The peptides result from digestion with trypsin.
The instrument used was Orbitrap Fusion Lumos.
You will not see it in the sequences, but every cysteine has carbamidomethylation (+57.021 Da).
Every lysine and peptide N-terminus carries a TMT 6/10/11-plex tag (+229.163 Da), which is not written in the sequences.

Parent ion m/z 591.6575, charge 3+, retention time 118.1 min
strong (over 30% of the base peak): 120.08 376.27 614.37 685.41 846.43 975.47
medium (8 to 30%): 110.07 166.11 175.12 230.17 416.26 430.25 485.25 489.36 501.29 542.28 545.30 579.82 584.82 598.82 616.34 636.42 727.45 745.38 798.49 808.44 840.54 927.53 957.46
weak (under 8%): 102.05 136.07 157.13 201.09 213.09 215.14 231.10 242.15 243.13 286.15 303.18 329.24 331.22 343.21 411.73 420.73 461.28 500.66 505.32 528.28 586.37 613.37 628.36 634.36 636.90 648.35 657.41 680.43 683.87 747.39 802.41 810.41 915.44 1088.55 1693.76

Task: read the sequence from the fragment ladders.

The neutral mass of the precursor (m/z 591.6575, 3+) is 1771.951 Da.

From the C-terminus, the y series, with water plus one proton (19.018) as its origin:
y1 175.12: +156.10 = R
y2 303.18: +128.06 = Q
y3 416.26: +113.08 = L/I
y4 545.30: +129.04 = E
y5 616.34: +71.04 = A
y6 745.38: +129.04 = E
y7 846.43: +101.05 = T
y8 975.47: +129.04 = E
y9 1088.55: +113.08 = L/I
Between the last y ion and the whole peptide (MH+): 684.41 = a gap of unknown composition

b series, read from the N-terminus, starting from a proton (1.007):
b2 430.25: +429.24 = a mass that would fit A + E, after taking off the terminal +229.16
b3 501.29: +71.04 = A
b4 614.37: +113.08 = L/I
b5 685.41: +71.04 = A
b6 798.49: +113.08 = L/I
b7 927.53: +129.04 = E

Result: (429.24 Da)ALALETEAELQR, incomplete where a mass is shown. Mass does not tell L from I, so L stands for either.

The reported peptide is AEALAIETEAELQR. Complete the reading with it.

The gap of 429.24 is (+229.16)-AE, calculated 429.243.
The peptide's calculated mass is 1771.952 Da.

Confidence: 99%
What each peak is:
175.12,y(1)
303.18,y(2)
416.26,y(3)
545.30,y(4)
616.34,y(5)
745.38,y(6)
846.43,y(7)
975.47,y(8)
1088.55,y(9)
430.25,b(2)
501.29,b(3)
614.37,b(4)
685.41,b(5)
798.49,b(6)
927.53,b(7)
286.15,y(2)-NH3
528.28,y(4)-NH3
957.46,y(8)-H2O
586.37,a(4)
657.41,a(5)
201.09,EA internal
213.09,ET-H2O internal
215.14,IE-CO internal
231.10,ET internal
242.15,LQ internal
243.13,IE internal
102.05,E immonium
230.17,cleaved tag